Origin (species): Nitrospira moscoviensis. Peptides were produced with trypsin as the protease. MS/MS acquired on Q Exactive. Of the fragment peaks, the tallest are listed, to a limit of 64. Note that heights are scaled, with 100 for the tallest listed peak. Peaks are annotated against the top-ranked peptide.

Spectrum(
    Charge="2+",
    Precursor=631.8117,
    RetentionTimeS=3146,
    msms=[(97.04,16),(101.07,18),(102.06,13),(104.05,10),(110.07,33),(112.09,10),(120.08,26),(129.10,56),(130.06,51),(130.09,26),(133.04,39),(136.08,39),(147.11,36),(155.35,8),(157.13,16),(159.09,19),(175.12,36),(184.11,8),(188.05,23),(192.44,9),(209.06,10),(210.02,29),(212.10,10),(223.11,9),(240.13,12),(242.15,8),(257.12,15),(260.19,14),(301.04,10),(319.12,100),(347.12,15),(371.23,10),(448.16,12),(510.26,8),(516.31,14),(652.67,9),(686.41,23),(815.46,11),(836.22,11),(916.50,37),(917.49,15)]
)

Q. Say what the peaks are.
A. 147.11 y1, 260.19 y2, 516.31 y4, 686.41 y6, 815.46 y7, 916.50 y8, 347.12 b2, 448.16 b3, 129.10 y1-H2O, 130.09 y1-NH3, 371.23 y3-NH3, 133.04 a1, 319.12 a2, 242.15 int(LQ), 257.12 int(QQ), 101.07 Q immonium, 102.06 E immonium, 159.09 W immonium

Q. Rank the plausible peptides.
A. C(cam)WTEGLQQIK
Probability correct: 99%
Alternatives: none close

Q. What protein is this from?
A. Peptidyl-prolyl cis-trans isomerase (fkpA, A0A0K2GB55), residues 174 to 183.

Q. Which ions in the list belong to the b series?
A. b2 and b3.

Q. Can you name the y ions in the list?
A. y1, y2, y4, y6, y7 and y8.

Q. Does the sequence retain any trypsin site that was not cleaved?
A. Zero.